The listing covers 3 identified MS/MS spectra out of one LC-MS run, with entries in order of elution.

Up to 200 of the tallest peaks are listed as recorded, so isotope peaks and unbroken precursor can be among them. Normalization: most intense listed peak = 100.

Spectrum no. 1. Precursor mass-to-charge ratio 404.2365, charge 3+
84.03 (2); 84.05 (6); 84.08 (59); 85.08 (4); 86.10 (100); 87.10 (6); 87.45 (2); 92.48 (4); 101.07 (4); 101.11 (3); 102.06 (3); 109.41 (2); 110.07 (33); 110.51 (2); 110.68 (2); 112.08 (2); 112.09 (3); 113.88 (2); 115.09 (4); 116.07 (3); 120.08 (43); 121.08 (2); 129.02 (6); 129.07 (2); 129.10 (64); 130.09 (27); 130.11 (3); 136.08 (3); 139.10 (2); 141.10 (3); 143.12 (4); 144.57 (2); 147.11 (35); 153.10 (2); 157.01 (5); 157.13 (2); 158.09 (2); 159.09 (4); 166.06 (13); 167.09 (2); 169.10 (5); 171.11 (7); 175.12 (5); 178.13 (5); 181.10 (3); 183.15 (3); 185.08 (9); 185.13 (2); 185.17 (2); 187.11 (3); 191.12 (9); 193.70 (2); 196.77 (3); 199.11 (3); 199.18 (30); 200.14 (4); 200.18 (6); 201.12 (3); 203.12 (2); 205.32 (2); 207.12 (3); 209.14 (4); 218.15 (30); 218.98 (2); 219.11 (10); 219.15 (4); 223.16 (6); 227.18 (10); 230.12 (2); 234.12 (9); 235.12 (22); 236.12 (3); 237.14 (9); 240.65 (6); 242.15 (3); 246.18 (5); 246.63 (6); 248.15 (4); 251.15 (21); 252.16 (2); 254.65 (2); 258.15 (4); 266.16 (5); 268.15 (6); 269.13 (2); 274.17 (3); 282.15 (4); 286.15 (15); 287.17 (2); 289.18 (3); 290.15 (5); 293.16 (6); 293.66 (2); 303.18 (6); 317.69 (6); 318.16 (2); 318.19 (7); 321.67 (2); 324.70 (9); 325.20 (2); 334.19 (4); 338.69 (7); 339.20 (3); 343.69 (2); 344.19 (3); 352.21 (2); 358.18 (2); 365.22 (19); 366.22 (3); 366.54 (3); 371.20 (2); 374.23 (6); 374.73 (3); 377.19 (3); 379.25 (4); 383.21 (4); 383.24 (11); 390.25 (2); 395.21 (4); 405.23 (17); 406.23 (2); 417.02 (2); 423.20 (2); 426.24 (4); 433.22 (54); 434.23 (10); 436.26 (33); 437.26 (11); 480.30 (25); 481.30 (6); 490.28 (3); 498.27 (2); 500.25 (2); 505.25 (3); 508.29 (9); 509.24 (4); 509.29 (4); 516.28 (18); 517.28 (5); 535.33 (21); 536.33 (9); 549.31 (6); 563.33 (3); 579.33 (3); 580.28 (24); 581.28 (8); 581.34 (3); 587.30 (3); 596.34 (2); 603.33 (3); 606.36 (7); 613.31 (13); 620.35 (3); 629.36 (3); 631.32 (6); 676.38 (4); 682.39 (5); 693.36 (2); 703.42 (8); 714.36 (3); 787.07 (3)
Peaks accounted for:
mz,ion
147.11,y1
218.15,y2
365.22,y3
436.26,y4
535.33,y5
606.36,y6
703.42,y7
352.21,y7^2+
549.31,y10^2+
366.54,y10^3+
251.15,b2
379.25,b3
508.29,b4
254.65,b4^2+
303.18,b5^2+
676.38,b6
338.69,b6^2+
129.10,y1-H2O
130.09,y1-NH3
200.14,y2-H2O
201.12,y2-NH3
490.28,b4-H2O
223.16,a2
480.30,a4
242.15,int(AVA)
290.15,int(AFA)
339.20,int(PAVA)
377.19,int(HKE-H2O)
395.21,int(HKE)
426.24,int(KEPA)
84.05,imm(E-H2O)
84.08,imm(K-NH3)
86.10,imm(L/I)
101.11,imm(K)
102.06,imm(E)
110.07,imm(H)
120.08,imm(F)
85.08,imm(K-NH3) isotope
87.10,imm(L/I) isotope
121.08,imm(F) isotope
130.11,y1-H2O isotope
219.15,y2 isotope
252.16,b2 isotope
366.22,y3 isotope
437.26,y4 isotope
481.30,a4 isotope
509.29,b4 isotope
536.33,y5 isotope
Leading candidate: LHKEPAVAFAK (prob. 99%)
Modifications: none
Formula: C57H91N15O14
Theoretical neutral mass: 1209.6870 Da
Measured neutral mass: 1209.688 Da

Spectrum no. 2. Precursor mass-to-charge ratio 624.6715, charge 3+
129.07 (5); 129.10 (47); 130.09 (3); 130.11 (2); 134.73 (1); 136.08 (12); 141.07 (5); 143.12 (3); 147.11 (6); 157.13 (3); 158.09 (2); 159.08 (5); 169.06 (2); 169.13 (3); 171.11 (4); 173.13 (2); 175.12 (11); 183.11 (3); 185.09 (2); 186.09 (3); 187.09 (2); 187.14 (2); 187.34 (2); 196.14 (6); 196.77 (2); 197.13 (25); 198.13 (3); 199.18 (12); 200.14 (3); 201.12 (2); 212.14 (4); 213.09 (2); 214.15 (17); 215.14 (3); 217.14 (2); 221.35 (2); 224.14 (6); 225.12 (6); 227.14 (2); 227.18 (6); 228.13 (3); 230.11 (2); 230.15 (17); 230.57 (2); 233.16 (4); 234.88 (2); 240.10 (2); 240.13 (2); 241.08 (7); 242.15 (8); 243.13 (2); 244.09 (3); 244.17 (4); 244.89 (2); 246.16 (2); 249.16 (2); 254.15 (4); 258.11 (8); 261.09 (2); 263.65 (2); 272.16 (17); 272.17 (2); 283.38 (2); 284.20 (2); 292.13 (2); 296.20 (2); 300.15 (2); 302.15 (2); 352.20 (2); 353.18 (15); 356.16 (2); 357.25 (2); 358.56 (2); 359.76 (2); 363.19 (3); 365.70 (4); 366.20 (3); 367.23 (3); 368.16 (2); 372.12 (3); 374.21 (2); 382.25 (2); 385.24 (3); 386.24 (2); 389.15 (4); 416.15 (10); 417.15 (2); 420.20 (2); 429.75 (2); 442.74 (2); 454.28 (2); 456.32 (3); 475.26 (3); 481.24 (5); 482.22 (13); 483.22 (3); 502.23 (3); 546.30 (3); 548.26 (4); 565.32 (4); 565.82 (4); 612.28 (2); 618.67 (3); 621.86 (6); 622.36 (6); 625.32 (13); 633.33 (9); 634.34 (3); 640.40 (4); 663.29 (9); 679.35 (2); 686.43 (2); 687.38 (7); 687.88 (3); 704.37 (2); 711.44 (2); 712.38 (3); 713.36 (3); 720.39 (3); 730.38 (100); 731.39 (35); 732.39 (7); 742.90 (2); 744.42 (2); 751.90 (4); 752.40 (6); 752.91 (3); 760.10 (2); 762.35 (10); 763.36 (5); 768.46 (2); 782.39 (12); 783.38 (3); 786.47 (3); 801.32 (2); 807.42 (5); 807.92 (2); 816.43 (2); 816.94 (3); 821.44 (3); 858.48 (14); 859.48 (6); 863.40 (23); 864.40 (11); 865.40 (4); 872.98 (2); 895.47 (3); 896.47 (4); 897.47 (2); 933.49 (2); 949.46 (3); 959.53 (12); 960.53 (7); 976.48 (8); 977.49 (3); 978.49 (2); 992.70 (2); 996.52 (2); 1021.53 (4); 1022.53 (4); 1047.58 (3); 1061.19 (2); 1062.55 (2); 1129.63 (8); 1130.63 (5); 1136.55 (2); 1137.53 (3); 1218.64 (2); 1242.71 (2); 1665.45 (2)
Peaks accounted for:
mz,ion
175.12,y1
246.16,y2
374.21,y3
475.26,y4
546.30,y5
633.33,y6
730.38,y7
365.70,y7^2+
858.48,y8
429.75,y8^2+
959.53,y9
1129.63,y11
565.32,y11^2+
1242.71,y12
621.86,y12^2+
687.38,y13^2+
751.90,y14^2+
242.15,b2
158.09,y1-NH3
712.38,y7-H2O
713.36,y7-NH3
742.90,y14-H2O^2+
807.42,y15-NH3^2+
224.14,b2-H2O
225.12,b2-NH3
352.20,b3-H2O
353.18,b3-NH3
481.24,b4-H2O
482.22,b4-NH3
612.28,b5-H2O
782.39,b7-H2O
895.47,b8-H2O
996.52,b9-H2O
214.15,a2
618.67,prec-H2O^3+
141.07,int(SA-H2O)
143.12,int(LG-CO)
159.08,int(SA)
171.11,int(LG)
185.09,int(PS)
187.14,int(LT-CO)
197.13,int(LT-H2O)
212.14,int(TK-H2O)
215.14,int(LT)
230.11,int(TQ)
230.15,int(TK)
240.10,int(QE-H2O)
254.15,int(GLT-H2O)
258.11,int(QE)
261.09,int(EM)
272.16,int(GLT)
284.20,int(LGL)
302.15,int(MLG)
385.24,int(LGLT)
389.15,int(QEM)
502.23,int(LQEM)
198.13,int(LT-H2O) isotope
366.20,y7^2+ isotope
386.24,int(LGLT) isotope
483.22,b4-NH3 isotope
565.82,y11^2+ isotope
622.36,y12^2+ isotope
634.34,y6 isotope
687.88,y13^2+ isotope
731.39,y7 isotope
732.39,y7 2nd isotope
752.40,y14^2+ isotope
752.91,y14^2+ 2nd isotope
807.92,y15-NH3^2+ isotope
859.48,y8 isotope
896.47,b8-H2O isotope
897.47,b8-H2O 2nd isotope
960.53,y9 isotope
1130.63,y11 isotope
Leading candidate: QLQEMLGLTKPSATQAR (prob. 99%)
Modifications: none
Formula: C79H138N24O26S
Theoretical neutral mass: 1870.9935 Da
Measured neutral mass: 1870.993 Da

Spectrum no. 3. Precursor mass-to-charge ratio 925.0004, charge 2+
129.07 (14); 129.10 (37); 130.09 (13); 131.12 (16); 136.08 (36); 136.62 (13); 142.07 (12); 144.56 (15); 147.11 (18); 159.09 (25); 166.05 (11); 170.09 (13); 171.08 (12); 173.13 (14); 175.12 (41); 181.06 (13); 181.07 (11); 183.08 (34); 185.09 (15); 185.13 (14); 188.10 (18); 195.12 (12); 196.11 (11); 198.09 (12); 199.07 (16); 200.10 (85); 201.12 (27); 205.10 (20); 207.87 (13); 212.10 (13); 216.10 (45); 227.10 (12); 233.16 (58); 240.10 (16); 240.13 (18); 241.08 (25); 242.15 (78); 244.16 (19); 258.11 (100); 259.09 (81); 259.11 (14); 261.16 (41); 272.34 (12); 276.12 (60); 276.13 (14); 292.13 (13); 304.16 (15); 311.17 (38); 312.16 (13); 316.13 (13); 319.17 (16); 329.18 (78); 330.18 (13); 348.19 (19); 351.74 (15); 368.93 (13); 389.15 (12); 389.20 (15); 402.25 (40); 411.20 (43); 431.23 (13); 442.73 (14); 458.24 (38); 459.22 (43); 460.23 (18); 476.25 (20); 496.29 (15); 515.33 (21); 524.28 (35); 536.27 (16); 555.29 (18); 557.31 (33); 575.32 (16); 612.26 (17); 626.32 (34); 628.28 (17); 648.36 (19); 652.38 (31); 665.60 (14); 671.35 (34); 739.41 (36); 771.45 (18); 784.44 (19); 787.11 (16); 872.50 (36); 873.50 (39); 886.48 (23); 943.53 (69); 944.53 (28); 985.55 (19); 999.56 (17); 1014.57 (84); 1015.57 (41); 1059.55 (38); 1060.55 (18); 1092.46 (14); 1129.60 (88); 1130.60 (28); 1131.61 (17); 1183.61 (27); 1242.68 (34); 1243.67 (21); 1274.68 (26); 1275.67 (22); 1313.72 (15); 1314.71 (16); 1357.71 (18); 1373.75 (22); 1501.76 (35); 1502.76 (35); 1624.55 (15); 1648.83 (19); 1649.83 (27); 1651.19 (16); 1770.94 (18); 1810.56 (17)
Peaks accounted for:
mz,ion
276.12,y2
389.20,y3
536.27,y4
1059.55,y11
1274.68,y13
1373.75,y14
216.10,b2
329.18,b3
476.25,b4
575.32,b5
1129.60,b12
1313.72,b14
258.11,y2-H2O
259.09,y2-NH3
198.09,b2-H2O
199.07,b2-NH3
311.17,b3-H2O
312.16,b3-NH3
458.24,b4-H2O
459.22,b4-NH3
557.31,b5-H2O
1183.61,b13-NH3
648.36,b14-H2O^2+
188.10,a2
200.10,int(GAA)
212.10,int(PGG)
330.18,int(SLF-H2O)
348.19,int(SLF)
411.20,int(PGGGAA)
460.23,b4-NH3 isotope
1060.55,y11 isotope
1130.60,b12 isotope
1131.61,b12 2nd isotope
1275.67,y13 isotope
1314.71,b14 isotope
Leading candidate: QSLFVSKPGGGAAIFLQE (prob. 99%)
Modifications: none
Formula: C85H133N21O25
Theoretical neutral mass: 1847.9781 Da
Measured neutral mass: 1847.986 Da

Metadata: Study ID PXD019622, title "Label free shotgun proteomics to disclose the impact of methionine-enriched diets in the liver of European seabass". The biological source of the sample is Dicentrarchus labrax. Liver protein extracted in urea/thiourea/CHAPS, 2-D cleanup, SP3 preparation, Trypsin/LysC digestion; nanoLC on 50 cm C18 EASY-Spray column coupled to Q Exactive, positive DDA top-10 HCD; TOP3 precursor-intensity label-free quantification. Sample conditions: material: liver; time: 85 days of feeding. The protein sample was treated with trypsin for digestion. Analysis was carried out on Q Exactive.